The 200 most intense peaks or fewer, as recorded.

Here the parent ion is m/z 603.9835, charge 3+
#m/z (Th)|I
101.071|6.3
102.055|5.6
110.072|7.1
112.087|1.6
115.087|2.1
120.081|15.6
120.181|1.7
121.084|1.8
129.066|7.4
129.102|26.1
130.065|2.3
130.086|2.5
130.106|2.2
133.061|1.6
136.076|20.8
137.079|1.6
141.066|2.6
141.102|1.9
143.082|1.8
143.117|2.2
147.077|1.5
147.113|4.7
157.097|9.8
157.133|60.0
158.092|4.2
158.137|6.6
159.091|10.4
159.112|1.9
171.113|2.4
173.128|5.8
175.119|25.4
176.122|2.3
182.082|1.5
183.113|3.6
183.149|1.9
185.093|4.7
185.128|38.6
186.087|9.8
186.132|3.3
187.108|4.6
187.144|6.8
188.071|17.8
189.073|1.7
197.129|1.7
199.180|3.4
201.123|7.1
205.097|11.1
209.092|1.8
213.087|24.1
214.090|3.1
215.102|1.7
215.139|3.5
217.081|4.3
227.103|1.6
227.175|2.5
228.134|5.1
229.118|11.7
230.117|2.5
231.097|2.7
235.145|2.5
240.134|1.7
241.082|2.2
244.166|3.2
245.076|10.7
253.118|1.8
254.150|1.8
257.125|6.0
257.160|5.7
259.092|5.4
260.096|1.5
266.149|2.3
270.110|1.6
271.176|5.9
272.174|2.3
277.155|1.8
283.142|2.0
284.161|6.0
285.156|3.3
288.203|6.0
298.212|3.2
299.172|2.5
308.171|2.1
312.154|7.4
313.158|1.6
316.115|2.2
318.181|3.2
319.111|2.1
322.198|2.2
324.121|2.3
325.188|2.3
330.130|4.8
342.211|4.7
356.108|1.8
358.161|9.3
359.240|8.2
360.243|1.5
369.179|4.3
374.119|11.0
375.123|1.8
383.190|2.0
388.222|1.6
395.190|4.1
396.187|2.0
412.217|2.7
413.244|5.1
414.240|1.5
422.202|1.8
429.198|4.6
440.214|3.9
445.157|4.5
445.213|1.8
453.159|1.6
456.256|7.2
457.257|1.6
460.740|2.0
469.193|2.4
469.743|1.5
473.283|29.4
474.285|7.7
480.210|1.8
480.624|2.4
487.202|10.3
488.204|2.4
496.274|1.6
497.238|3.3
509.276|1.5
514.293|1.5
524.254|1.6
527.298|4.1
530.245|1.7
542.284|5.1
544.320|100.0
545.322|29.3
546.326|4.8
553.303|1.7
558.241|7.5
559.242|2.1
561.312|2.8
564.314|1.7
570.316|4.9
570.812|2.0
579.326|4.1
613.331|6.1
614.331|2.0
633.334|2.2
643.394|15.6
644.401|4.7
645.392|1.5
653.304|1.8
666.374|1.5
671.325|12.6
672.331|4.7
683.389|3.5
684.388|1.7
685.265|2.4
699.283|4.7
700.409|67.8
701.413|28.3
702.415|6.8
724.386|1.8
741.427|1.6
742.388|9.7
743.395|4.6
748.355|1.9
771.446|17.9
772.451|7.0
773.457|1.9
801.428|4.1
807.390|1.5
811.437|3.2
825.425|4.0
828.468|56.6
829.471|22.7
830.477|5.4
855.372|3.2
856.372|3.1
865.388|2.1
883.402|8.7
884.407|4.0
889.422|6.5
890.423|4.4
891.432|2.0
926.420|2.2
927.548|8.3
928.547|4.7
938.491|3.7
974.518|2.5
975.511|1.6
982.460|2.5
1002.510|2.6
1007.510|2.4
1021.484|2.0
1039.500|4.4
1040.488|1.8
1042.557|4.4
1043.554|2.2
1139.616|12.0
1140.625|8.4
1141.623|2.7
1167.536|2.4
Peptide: AILDEEPDVGAGVANALR
Reliability: secure
Close rivals: none found
Elemental formula: C77H128N22O28; Calculated mass: 1808.9268 Da; Error: +1.0 ppm; Share of listed intensity explained: 71%; Bonds covered: 15 of 17; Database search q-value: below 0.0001; Neutral mass: 1808.929 Da
Assignments:
- y5+, 544.320
- y7+, 700.409
- a2+, 157.133
- y9+, 828.468
- b2+, 185.128
- y4+, 473.283
- y5+ M+1, 545.322
- y7+ M+1, 701.413
- int(VG-CO), 129.102
- y1+, 175.119
- int(PD), 213.087
- y9+ M+1, 829.471
- y8+, 771.446
- y6+, 643.394
- b6+, 671.325
- y12+, 1139.616
- int(LD), 229.118
- int(DEE), 374.119
- int(DE), 245.076
- int(LDEE), 487.202
- int(AN), 186.087
- int(VG), 157.097
- int(LDE), 358.161
- b8+, 883.402
- y12+ M+1, 1140.625
- y3+, 359.240
- y4+ M+1, 474.285
- int(GA), 129.066
- int(PDV), 312.154
- y4-NH3+, 456.256
- int(LD-CO), 201.123
- y8+ M+1, 772.451
- y7+ M+2, 702.415
- a2+ M+1, 158.137
- int(GA-CO), 101.071
- int(ANA), 257.125
- y2+, 288.203
- y2-NH3+, 271.176
- imm E, 102.055
- y9+ M+2, 830.477
- int(EE), 259.092
- int(VGA), 228.134
- b5+, 542.284
- y12++, 570.316
- y5+ M+2, 546.326
- y6+ M+1, 644.401
- y3-NH3+, 342.211
- b6+ M+1, 672.331
- int(PD-CO), 185.093
- int(DV-CO), 187.108
- y11+, 1042.557
- b10+, 1039.500
- int(DE-CO), 217.081
- int(PDVG), 369.179
- y1-NH3+, 158.092
- y5-NH3+, 527.298
- b8+ M+1, 884.407
- int(PDVGA), 440.214
- y7-NH3+, 683.389
- int(IL-CO), 199.180
- int(VAN), 285.156
- int(PDVGAG), 497.238
- b2+ M+1, 186.132
- b3+, 298.212
- y9-NH3+, 811.437
- int(PD) M+1, 214.090
- int(EE-CO), 231.097
- y12+ M+2, 1141.623
- int(NAL), 299.172
- int(IL), 227.175
- int(VA), 171.113
- int(LDEE) M+1, 488.204
- y1+ M+1, 176.122
- y6++, 322.198
- int(VG-CO) M+1, 130.106
- int(EE-H2O), 241.082
- int(VA-CO), 143.117
- y11+ M+1, 1043.554
- b8-H2O+, 865.388
- b10-H2O+, 1021.484
- y15-NH3++, 748.355
- y8+ M+2, 773.457
- int(EP-H2O), 209.092
- int(DEE-H2O), 356.108
- int(DEE) M+1, 375.123
- int(DV), 215.102
- y7-NH3+ M+1, 684.388
- imm R-NH3, 112.087
- y4-NH3+ M+1, 457.257
- int(EP), 227.103
- int(PDV) M+1, 313.158
- y3+ M+1, 360.243
- int(EE) M+1, 260.096

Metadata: The sample was taken from Drosophila melanogaster. Proteolysis: trypsin. The instrument was Q Exactive, and the fragmentation method was HCD.